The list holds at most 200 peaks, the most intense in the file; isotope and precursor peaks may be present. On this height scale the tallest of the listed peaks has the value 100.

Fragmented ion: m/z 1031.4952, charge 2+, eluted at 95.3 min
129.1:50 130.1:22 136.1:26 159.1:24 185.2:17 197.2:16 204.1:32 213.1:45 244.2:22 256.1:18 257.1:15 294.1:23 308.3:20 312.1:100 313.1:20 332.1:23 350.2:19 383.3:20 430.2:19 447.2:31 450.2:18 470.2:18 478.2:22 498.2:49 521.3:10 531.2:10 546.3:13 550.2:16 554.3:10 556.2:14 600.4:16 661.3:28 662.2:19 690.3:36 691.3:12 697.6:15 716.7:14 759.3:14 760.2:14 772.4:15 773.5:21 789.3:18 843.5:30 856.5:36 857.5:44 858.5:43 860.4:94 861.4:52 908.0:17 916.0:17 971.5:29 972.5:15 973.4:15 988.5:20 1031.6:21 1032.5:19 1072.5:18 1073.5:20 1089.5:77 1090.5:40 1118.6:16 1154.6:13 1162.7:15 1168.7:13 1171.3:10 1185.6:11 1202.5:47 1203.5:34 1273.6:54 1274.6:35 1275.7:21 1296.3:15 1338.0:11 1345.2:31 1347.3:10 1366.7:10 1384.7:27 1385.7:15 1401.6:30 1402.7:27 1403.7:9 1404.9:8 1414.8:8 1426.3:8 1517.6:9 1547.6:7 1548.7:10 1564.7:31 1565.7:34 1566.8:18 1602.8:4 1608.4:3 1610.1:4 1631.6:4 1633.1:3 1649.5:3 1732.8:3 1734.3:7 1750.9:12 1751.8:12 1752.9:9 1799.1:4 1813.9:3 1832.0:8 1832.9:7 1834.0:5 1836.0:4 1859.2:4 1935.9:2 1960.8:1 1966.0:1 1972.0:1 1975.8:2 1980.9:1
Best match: DPVWYQALTQGLNEDQGK (99%)
Modifications: none
Molecular formula: C91H136N24O31
Calculated monoisotopic mass: 2060.9803 Da
Explained intensity: 53%
Assigned peaks:
* 312.1 = b3
* 860.4 = y8 or b7
* 1089.5 = y10
* 1273.6 = y12
* 129.1 = y1-H2O
* 498.2 = b4
* 1202.5 = y11
* 213.1 = b2
* 1090.5 = y10 M+1
* 690.3 = y6
* 1274.6 = y12 M+1
* 1565.7 = y14 M+1
* 1203.5 = y11 M+1
* 204.1 = y2
* 1564.7 = y14
* 447.2 = y4
* 1401.6 = y13
* 661.3 = b5
* 1402.7 = y13 M+1
* 1384.7 = y13-NH3
* 136.1 = immonium Y
* 159.1 = immonium W
* 294.1 = b3-H2O
* 332.1 = y3
* 988.5 = y9
* 430.2 = y4-NH3
* 470.2 = a4
* 1072.5 = y10-NH3
* 789.3 = b6
* 973.4 = b8
* 772.4 = b6-NH3
* 1385.7 = y13-NH3 M+1
* 691.3 = y6 M+1
* 1750.9 = y15
* 1751.8 = y15 M+1
* 1185.6 = b10-NH3 or y11-NH3
* 1547.6 = y14-NH3
* 1732.8 = y15-H2O

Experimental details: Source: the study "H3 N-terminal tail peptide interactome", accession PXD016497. Sample organism: Xenopus laevis. Experimental condition: material: egg extract; extract: biotinylated H3.3 N-terminal tail peptide pull-down, streptavidin beads. For digestion, trypsin was used. Fragmentation by HCD; spectra measured on Orbitrap Fusion. Fragment m/z values are accurate only to about 0.5.